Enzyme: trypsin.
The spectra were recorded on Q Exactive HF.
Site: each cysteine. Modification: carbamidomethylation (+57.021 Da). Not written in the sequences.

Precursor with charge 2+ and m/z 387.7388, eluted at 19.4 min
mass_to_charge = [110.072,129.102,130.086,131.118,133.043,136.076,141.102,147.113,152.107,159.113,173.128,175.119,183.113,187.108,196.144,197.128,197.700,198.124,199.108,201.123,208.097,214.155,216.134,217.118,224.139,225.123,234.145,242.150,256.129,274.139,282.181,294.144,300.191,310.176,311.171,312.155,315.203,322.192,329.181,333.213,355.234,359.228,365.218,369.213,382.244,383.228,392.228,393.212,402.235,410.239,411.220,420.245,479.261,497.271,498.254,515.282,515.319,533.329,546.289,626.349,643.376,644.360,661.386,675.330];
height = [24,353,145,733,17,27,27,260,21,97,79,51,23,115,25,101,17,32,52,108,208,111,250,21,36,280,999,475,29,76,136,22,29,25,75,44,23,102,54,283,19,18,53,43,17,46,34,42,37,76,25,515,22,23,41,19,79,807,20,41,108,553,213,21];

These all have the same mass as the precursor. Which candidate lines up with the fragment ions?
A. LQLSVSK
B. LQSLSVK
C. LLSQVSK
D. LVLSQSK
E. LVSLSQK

Candidate A. Matched b and y ion counts: 8 for A, 6 for B, 4 for C, 4 for D and 3 for E.

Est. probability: 0.99
Interpreted peaks: 147.113 = y1; 234.145 = y2; 333.213 = y3; 420.245 = y4; 533.329 = y5; 661.386 = y6; 242.150 = b2; 355.234 = b3; 129.102 = y1-H2O; 130.086 = y1-NH3; 216.134 = y2-H2O; 217.118 = y2-NH3; 315.203 = y3-H2O; 402.235 = y4-H2O; 515.319 = y5-H2O; 643.376 = y6-H2O; 644.360 = y6-NH3; 322.192 = y6-H2O 2+; 224.139 = b2-H2O; 225.123 = b2-NH3; 214.155 = a2; 159.113 = internal-SV-CO; 173.128 = internal-LS-CO; 183.113 = internal-LS-H2O; 187.108 = internal-SV; 201.123 = internal-LS; 256.129 = internal-SVS-H2O; 274.139 = internal-SVS; 282.181 = internal-LSV-H2O; 300.191 = internal-LSV; 311.171 = internal-QLS-H2O; 329.181 = internal-QLS